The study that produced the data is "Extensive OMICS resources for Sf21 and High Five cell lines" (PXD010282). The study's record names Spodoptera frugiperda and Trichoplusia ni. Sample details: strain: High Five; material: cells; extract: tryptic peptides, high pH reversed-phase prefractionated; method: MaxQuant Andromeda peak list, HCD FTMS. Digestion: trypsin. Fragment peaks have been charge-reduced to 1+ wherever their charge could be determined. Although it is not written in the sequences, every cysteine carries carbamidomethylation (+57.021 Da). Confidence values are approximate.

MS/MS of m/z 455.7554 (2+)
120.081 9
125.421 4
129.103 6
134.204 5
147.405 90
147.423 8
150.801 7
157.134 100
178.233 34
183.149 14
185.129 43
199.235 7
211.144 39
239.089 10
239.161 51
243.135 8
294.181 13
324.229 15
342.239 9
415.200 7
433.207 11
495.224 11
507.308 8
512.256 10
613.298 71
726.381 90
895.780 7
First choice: ALLTW[+31.9898]FK
Conf.: fairly confident
PTMs: dioxidation on W5 | Calculated monoisotopic mass: 909.4960 Da | Precursor mass error: +0.3 ppm | Intensity explained: 53% | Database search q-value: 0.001 | Protein's organism: Trichoplusia ni | Residues whose order the peaks leave open: A1-L2, T4-W5, F6-K7
Marked peaks: {"120.08": "imm F", "129.10": "y1-H2O", "157.13": "a2", "185.13": "b2", "294.18": "y2", "415.20": "internal LTW[+31.9898]-H2O", "433.21": "internal LTW[+31.9898]", "495.22": "y3-NH3", "613.30": "y4", "726.38": "y5"}